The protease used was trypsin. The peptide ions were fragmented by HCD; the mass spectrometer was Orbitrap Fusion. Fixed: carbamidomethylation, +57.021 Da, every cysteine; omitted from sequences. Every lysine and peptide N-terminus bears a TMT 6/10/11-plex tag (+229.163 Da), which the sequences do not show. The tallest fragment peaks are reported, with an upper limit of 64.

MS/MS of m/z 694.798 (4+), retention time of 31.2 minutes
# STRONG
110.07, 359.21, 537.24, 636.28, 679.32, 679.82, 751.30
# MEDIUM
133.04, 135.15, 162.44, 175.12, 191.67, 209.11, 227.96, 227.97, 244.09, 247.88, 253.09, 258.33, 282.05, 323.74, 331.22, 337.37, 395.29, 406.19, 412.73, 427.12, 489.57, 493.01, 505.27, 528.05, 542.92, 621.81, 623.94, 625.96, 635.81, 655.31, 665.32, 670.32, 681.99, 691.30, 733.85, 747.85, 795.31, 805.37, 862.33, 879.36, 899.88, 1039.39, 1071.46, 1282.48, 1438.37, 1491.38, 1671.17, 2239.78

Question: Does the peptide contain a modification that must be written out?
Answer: No.

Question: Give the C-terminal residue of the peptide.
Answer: Residue: arginine (R).

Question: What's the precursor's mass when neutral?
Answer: The m/z less the proton mass (1.00728), all multiplied by 4, is 2775.163 Da.

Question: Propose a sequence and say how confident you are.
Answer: EPPRDQGCTSHDQCQDTEACR (99%)

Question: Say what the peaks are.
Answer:
- 110.07: imm(H)
- 537.24: b12+++
- 679.82: b10++ isotope
- 679.32: b10++
- 359.21: b1
- 751.30: y6
- 636.28: y5
- 879.36: y7
- 406.19: y3
- 133.04: imm(C(cam))
- 670.32: b10-H2O++
- 1039.39: y8
- 635.81: b9++
- 747.85: b11++
- 1282.48: y10
- 505.27: b7++
- 175.12: y1
- 244.09: internal DQ
- 331.22: a1
- 862.33: y7-NH3
- 805.37: b12++
- 412.73: b5++
- 795.31: y13-H2O++
- 253.09: internal HD

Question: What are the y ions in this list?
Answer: y1, y3, y5, y6, y7, y8 and y10.

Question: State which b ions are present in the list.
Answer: b1, b5, b7, b9, b10, b11 and b12.

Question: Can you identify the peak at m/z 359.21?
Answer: m/z 359.21 is due to b1, that is, the first residue (E), charge 1+.